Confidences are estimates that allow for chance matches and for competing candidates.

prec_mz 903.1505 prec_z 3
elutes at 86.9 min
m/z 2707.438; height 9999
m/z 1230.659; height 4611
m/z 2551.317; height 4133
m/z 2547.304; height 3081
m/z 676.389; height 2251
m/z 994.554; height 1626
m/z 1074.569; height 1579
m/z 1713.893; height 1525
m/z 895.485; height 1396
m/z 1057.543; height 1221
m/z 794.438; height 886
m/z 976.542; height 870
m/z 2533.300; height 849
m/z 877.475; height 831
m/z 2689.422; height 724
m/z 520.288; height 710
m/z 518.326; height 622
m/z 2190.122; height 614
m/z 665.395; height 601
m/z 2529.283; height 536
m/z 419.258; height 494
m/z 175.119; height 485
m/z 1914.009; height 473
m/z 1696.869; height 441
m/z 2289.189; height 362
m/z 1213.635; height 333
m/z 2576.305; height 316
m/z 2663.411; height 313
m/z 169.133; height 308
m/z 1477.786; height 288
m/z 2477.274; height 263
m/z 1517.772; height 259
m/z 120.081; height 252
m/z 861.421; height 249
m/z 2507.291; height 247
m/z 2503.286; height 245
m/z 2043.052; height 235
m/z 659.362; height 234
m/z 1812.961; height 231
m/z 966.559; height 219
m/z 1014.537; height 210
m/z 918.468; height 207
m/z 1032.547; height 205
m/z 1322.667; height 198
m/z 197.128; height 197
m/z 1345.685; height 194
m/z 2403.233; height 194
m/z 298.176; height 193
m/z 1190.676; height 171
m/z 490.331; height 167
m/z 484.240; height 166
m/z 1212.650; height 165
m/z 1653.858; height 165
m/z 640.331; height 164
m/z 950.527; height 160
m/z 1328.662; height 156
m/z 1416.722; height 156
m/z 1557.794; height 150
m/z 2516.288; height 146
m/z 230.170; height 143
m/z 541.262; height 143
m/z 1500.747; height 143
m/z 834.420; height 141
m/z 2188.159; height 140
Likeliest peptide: (+304.21)-NVFETVPVTADGVPVSDRPFTR - 0.99
Modifications: a TMTpro tag on the N-terminus
Elemental formula: C115[13C]7H192N30[15N]2O37
Monoisotopic mass: 2706.4302 Da
Mass error: -0.2 ppm
Explained intensity: 74%
Backbone bonds with an ion: 14 of 21
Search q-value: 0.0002
Measured neutral mass: 2706.430 Da
Annotation: 120.081 is imm(F) | 169.133 is VP-CO internal | 175.119 is y1 | 197.128 is VP internal | 298.176 is TVP internal | 419.258 is b1 | 484.240 is PVTAD internal | 490.331 is a2 | 518.326 is b2 | 520.288 is y4 | 541.262 is PVTADG internal | 659.362 is y5-NH3 | 665.395 is b3 | 676.389 is y5 | 794.438 is b4 | 861.421 is y7-NH3 | 877.475 is b5-H2O | 895.485 is b5 | 966.559 is a6 | 976.542 is b6-H2O | 994.554 is b6 | 1057.543 is y9-NH3 | 1074.569 is y9 | 1190.676 is b8 | 1212.650 is y11-H2O | 1213.635 is y11-NH3 | 1230.659 is y11 | 1328.662 is y12-NH3 | 1345.685 is y12 | 1416.722 is y13 | 1477.786 is b11 | 1500.747 is y14-NH3 | 1517.772 is y14 | 1696.869 is y16-NH3 | 1713.893 is y16 | 1812.961 is y17 | 1914.009 is y18 | 2043.052 is y19 | 2188.159 is b18 | 2190.122 is y20 | 2289.189 is y21 | 2516.288 is b21-NH3 | 2707.438 is p

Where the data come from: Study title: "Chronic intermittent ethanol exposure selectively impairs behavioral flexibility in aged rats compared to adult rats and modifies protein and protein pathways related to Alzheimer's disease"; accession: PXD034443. The biological material was derived from Rattus norvegicus. Conditions of this sample: material: hippocampus; time: young adult (8 weeks old at start); tmt mix: ethanol gavage and water gavage rats; fraction: 2. Protein cleavage by trypsin. Instrument used: Q Exactive HF.